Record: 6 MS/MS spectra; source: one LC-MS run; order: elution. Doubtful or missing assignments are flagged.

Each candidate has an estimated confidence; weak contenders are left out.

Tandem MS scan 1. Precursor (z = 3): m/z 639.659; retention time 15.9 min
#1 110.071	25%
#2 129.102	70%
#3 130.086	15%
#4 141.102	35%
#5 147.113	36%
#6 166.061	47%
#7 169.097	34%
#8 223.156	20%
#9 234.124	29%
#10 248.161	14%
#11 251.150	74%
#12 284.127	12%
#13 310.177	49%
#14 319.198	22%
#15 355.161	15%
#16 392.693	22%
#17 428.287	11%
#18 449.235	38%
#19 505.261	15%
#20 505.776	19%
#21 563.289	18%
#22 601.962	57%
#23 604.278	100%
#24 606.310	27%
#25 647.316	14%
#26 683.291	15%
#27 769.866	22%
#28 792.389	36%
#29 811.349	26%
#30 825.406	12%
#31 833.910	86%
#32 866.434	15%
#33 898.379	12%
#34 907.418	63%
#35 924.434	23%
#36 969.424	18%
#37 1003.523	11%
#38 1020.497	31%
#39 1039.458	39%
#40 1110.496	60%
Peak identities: 110.07 (imm(H)); 129.10 (y1-H2O+); 130.09 (y1-NH3+); 147.11 (y1+); 223.16 (a2+); 248.16 (y2+); 251.15 (b2+); 319.20 (y3+); 449.24 (b7++); 505.26 (y5+); 505.78 (b8++); 563.29 (b9++); 601.96 (y15+++); 606.31 (y6+); 769.87 (y13++); 792.39 (y7+); 833.91 (y14++); 907.42 (y8+); 1020.50 (y9+)
Peptide call: IHKDTC[+71.0371]KIDWTADATK
How sure: strong, 90%
Apparently also in the isolation window: APADLQEEDYK [z=2] - 169.10 (b2+); 310.18 (y2+); 355.16 (b4+); 683.29 (y5+); 811.35 (y6+); 924.43 (y7+); 969.42 (b9+); 1039.46 (y8+); 1110.50 (y9+)

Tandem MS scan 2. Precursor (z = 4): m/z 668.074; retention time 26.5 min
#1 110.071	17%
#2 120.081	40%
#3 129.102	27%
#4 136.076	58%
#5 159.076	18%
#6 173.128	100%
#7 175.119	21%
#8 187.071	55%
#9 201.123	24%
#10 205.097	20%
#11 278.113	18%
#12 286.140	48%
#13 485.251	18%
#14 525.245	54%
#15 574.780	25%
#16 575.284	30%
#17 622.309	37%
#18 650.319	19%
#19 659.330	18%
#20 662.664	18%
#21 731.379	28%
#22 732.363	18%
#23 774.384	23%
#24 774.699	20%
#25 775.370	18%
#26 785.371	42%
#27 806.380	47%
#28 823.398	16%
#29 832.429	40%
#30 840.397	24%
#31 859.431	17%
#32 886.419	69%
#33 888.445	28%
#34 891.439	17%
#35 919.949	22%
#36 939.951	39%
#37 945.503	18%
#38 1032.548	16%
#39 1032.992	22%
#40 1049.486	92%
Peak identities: 110.07 (imm(H)); 120.08 (imm(F)); 129.10 (y1-H2O+); 136.08 (imm(Y)); 173.13 (a2+); 201.12 (b2+); 774.70 (y20+++); 939.95 (y15++); 1032.99 (y17++)
Peptide call: SIFGAESVYAHNYHFNKDNSQLK
How sure: weak, 60%
Other candidates: none of these (weak, 40%)

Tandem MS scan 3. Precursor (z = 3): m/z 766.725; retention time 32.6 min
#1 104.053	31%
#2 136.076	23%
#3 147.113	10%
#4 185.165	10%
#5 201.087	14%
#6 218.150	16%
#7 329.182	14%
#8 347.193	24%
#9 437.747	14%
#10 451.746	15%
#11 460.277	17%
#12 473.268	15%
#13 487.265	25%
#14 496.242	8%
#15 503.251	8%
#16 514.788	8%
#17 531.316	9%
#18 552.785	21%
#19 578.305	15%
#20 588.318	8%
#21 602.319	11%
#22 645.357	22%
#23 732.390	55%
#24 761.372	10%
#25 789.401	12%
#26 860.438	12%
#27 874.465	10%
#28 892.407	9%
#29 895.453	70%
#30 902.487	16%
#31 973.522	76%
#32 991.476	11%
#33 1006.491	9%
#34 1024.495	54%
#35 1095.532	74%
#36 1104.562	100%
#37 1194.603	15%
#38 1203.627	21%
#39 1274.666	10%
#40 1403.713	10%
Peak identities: 104.05 (imm(M)); 136.08 (imm(Y)); 147.11 (y1+); 185.17 (a2+); 201.09 (internal AE); 218.15 (y2+); 329.18 (y3-H2O+); 347.19 (y3+); 451.75 (b8++); 460.28 (y4+); 487.27 (b9++); 531.32 (y5+); 552.79 (b10++); 578.31 (b5+); 602.32 (b11++); 645.36 (y6+); 732.39 (y7+); 789.40 (b7+); 895.45 (y8+); 902.49 (b8+); 973.52 (b9+); 1006.49 (y9-H2O+); 1024.50 (y9+); 1095.53 (y10+); 1104.56 (b10+); 1194.60 (y11+); 1203.63 (b11+); 1274.67 (b12+); 1403.71 (b13+)
Peptide call: LVNNHPNLAMVAEYSNAIEAK
How sure: very strong, 99%
Modified residues: none; Intensity explained: 88%; Backbone bonds with an ion: 15 of 20; Order taken from the database: L1-H5, P6-N7

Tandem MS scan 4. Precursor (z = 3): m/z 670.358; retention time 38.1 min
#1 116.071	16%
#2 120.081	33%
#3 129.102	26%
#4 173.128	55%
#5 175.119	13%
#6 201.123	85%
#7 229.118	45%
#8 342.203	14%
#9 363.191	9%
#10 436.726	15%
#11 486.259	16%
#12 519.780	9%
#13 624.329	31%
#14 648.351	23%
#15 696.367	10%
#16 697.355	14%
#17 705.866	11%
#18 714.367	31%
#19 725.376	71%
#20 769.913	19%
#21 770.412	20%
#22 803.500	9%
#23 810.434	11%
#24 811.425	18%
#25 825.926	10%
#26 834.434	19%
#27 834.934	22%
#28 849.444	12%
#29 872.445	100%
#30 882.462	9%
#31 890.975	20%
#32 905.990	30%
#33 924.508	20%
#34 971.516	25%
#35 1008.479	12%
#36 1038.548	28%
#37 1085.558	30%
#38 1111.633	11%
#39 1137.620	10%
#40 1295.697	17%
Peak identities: 120.08 (imm(F)); 175.12 (y1+); 201.12 (a2+); 229.12 (b2+); 342.20 (b3+); 363.19 (y5++); 436.73 (y6++); 486.26 (y7++); 519.78 (b9++); 624.33 (y4+); 648.35 (y10++); 697.36 (y11-NH3++); 705.87 (y11++); 714.37 (b6+); 725.38 (y5+); 769.91 (y12++); 770.41 (y12++ 13C); 811.43 (b7+); 825.93 (y13-NH3++); 834.43 (y13++); 834.93 (y13++ 13C); 872.45 (y6+); 882.46 (y14-NH3++); 890.98 (y14++); 924.51 (b8+); 971.52 (y7+); 1038.55 (b9+); 1085.56 (y8+); 1137.62 (b10+); 1295.70 (y10+)
Peptide call: DLLEKDPLNVFTC[+71.0371]FKR
How sure: strong, 90%

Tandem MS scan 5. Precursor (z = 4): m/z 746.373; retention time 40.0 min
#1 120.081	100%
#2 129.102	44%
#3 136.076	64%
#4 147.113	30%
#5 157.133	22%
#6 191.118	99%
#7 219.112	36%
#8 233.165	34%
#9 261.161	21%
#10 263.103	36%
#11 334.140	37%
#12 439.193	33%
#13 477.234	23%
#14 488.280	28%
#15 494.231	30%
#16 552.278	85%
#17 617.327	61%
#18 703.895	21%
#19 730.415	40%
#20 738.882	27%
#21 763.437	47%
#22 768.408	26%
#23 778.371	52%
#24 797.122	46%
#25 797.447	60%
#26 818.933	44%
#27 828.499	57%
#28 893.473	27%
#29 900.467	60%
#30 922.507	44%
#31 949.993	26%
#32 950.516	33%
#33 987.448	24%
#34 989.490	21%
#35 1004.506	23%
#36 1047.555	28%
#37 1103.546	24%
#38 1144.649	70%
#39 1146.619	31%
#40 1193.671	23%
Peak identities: 136.08 (imm(Y)); 439.19 (b4+); 488.28 (y4+); 552.28 (b5+); 617.33 (y5+); 730.42 (y6+); 778.37 (b7+); 893.47 (y7+); 1004.51 (y8-H2O+)
Peptide call: THEALPEPTEEELLKNEEYLEELAR
How sure: strong, 90%
Modified residues: none; Intensity explained: 25%; Backbone bonds with an ion: 7 of 24; Order taken from the database: T1-A4, P6-E7, P8-E18, E22-R25

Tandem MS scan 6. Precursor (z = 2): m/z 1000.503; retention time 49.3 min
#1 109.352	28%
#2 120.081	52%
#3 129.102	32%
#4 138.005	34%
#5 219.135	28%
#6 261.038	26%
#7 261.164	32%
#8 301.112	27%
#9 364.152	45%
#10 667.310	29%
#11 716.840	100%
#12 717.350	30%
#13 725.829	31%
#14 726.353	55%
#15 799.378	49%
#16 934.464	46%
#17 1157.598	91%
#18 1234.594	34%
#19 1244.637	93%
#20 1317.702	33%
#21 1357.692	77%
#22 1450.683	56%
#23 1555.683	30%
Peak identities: 120.08 (imm(F)); 219.14 (y2+); 301.11 (b3+); 364.15 (internal SEF); 716.84 (b13-H2O++); 799.38 (b14++); 934.46 (b8+); 1234.59 (b11+); 1450.68 (b13+)
Peptide call: GDQQTYKLSNVSEFIASL
How sure: strong, 90%
Modified residues: none; Intensity explained: 41%; Backbone bonds with an ion: 6 of 17; Order taken from the database: G1-Q3, Q4-L8, S9-V11, S12-E13, I15-A16, S17-L18

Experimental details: Species listed for the study: Cellulophaga lytica and Pseudosulfitobacter pseudonitzschiae. Experimental condition: material: cells from agar colonies; medium: RMAR agar (1.2% agar). Digestion protease: trypsin. Precursors were fragmented using HCD; instrument: Orbitrap Exploris 480.